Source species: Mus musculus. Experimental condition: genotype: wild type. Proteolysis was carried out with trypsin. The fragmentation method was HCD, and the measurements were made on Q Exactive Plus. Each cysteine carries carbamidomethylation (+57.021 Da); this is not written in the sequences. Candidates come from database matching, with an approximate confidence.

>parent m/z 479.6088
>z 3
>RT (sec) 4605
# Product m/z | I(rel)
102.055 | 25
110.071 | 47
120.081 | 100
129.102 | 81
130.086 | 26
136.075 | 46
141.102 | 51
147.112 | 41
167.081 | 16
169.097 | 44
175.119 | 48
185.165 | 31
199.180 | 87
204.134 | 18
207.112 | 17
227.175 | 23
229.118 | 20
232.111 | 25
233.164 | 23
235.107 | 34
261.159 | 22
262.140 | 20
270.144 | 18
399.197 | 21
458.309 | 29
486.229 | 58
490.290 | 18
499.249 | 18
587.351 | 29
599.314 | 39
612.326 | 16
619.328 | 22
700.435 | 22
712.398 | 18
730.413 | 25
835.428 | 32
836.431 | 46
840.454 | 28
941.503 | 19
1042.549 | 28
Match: LLPATTGALISHDK
Chance of being right: 0.99
Also possible: n/a
Formula: C64H109N17O20
Bonds covered: 10 of 13
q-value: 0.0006
Organism: Mus musculus
Measured neutral mass: 1435.805 Da
Annotated peaks:
110.071	immonium H
129.102	y1-H2O
130.086	y1-NH3
147.112	y1
199.180	a2
227.175	b2
235.107	y4-NH3++
262.140	y2
270.144	int(PAT)
399.197	y3
486.229	y4
499.249	int(PATTGA)
599.314	y5
712.398	y6
840.454	y8
941.503	y9
1042.549	y10